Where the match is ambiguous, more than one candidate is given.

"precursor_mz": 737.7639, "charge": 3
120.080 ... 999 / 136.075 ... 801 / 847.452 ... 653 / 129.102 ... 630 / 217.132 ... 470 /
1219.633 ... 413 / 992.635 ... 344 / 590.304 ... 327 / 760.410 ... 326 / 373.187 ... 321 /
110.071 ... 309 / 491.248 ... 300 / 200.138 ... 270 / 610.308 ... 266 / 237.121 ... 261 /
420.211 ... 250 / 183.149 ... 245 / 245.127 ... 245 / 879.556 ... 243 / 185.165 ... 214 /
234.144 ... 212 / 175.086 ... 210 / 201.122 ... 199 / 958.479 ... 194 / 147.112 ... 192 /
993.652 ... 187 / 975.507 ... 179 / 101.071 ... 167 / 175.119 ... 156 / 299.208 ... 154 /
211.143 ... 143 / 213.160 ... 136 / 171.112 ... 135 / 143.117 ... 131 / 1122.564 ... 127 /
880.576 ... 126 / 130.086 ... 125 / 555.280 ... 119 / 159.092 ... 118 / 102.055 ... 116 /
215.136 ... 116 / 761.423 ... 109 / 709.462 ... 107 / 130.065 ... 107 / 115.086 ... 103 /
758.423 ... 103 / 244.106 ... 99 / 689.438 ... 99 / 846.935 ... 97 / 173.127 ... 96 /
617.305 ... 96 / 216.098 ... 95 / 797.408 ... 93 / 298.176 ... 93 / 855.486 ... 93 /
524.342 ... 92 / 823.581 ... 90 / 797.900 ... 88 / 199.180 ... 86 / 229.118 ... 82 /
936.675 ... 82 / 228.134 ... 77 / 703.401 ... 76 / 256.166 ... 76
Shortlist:
- AKVPLSILGLPFQSGIVAGESK, 0.99
Modified residues: none | Molecular formula: C102H171N25O29 | Matched intensity: 73% | Observed mass: 2210.270 Da | Order taken from the database: A1-K2, P4-I7, L8-G9, G19-E20
Assignments:
147.112 → y1
234.144 → y2
420.211 → y4
491.248 → y5
590.304 → y6
703.401 → y7
760.410 → y8
847.452 → y9
975.507 → y10
1122.564 → y11
1219.633 → y12
610.308 → y12++
200.138 → b2
299.208 → b3
709.462 → b7
879.556 → b9
992.635 → b10
129.102 → y1-H2O
130.086 → y1-NH3
237.121 → y5-H2O++
958.479 → y10-NH3
143.117 → internal LG-CO
171.112 → internal LG
173.127 → internal LS-CO
183.149 → internal PL-CO
185.165 → internal IV-CO
201.122 → internal LS
211.143 → internal PL
213.160 → internal IV
216.098 → internal QS
217.132 → internal PF-CO
228.134 → internal VAG
245.127 → internal PF
298.176 → internal PLS
373.187 → internal PFQ
524.342 → internal PLSIL
101.071 → imm Q
102.055 → imm E
120.080 → imm F

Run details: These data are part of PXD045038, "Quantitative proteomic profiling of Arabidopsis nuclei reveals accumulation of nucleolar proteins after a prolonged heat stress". Source species: Arabidopsis thaliana. Recorded for this sample: strain: Col-0; material: seedling nuclei; time: 15-day-old seedlings; medium: MS medium with 1% sucrose; extract: nuclear protein extract. Proteins were subjected to digestion with trypsin. The mass spectrometer was Q Exactive Plus.